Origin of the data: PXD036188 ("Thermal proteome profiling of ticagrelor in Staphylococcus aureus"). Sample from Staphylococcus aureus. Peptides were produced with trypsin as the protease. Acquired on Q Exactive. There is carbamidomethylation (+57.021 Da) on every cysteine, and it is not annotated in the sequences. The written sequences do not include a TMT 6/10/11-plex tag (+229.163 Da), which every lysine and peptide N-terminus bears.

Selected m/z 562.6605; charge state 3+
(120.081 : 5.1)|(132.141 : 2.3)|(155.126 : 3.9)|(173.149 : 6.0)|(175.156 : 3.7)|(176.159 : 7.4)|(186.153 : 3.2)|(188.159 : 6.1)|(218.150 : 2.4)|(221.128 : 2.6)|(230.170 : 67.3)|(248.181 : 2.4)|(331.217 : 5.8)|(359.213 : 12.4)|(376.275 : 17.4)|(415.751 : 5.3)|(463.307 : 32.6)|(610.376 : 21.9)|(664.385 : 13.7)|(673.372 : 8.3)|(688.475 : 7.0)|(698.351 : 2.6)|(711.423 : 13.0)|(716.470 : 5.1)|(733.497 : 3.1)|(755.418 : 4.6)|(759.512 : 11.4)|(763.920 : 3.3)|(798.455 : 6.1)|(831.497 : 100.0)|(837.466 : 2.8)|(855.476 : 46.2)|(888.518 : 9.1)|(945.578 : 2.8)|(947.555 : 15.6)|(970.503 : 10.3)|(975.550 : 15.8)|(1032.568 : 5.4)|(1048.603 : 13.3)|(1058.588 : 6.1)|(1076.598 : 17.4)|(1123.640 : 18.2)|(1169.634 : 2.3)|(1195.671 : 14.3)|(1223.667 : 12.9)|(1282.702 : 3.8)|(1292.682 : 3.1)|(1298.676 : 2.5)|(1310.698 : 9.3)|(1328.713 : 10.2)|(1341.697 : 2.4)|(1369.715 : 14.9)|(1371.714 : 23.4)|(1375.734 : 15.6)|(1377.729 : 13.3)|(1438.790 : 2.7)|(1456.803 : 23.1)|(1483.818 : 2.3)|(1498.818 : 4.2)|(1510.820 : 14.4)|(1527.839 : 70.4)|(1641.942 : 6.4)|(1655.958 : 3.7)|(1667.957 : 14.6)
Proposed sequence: EKDGSTFSK - 99%
Modified residues: only the fixed ones; Chemical formula: C66[13C]12H127N14[15N]3O23; Theoretical neutral mass: 1684.9604 Da; Residues whose order the peaks leave open: none
Marked peaks: 831.497 b3, 230.170 cleaved tag, 855.476 y6, 463.307 y2, 610.376 y3, 376.275 y1, 1076.598 b6, 975.550 b5, 947.555 a5, 1195.671 a7, 664.385 y8++, 1048.603 a6, 711.423 y4, 1223.667 b7, 359.213 b1, 970.503 y7, 1310.698 b8, 888.518 b4, 688.475 a2, 798.455 y5, 1058.588 b6-H2O, 331.217 a1, 716.470 b2, 120.081 immonium F, 1282.702 a8, 1292.682 b8-H2O, 837.466 y6-H2O